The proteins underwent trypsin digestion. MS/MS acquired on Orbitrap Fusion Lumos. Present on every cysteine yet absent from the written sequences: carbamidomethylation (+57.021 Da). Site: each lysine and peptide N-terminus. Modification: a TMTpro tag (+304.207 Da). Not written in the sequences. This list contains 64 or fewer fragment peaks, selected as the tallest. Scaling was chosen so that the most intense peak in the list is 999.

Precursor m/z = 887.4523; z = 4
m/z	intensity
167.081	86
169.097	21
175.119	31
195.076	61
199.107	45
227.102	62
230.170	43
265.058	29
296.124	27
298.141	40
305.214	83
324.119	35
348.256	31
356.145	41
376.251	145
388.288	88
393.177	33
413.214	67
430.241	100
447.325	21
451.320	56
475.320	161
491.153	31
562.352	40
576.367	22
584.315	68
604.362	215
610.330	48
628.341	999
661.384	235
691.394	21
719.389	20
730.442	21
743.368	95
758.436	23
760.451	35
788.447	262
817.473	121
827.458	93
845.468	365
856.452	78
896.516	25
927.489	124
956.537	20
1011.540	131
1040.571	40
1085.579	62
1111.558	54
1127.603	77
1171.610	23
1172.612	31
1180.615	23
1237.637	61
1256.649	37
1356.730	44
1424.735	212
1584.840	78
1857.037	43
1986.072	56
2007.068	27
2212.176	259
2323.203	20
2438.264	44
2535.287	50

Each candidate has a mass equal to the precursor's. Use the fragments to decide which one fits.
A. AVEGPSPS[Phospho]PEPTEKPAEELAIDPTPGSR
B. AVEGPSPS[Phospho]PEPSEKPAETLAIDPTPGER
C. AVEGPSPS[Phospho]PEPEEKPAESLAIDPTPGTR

Select C (AVEGPSPS[Phospho]PEPEEKPAESLAIDPTPGTR). b and y ions matched to peaks: 9 for A, 9 for B and 20 for C.

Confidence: strong, 95%
Matched peaks: y1 175.119, y4 430.241, y6 628.341, y7 743.368, y8 856.452, y9 927.489, y10 1040.571, y11 1127.603, y12 1256.649, y14 1424.735, y15 1857.037, y16 1986.072, y18 2212.176, y20 2438.264, b1 376.251, b2 475.320, b3 604.362, b4 661.384, b5 758.436, b6 845.468, y4-NH3 413.214, y6-H2O 610.330, y19-H2O 2323.203, b6-H2O 827.458, b8-H3PO4 1011.540, b10-H3PO4 1237.637, a1 348.256, a2 447.325, a3 576.367, a5 730.442, a6 817.473, internal-PA 169.097, internal-PT 199.107, internal-PE 227.102, internal-PS[Phospho] 265.058, internal-PAE 298.141, internal-EPE 356.145, internal-PS[Phospho]PE 491.153, internal-EK 562.352, internal-EEK 691.394, internal-PEEK 788.447, internal-PEEKPA 956.537, cleaved tag 305.214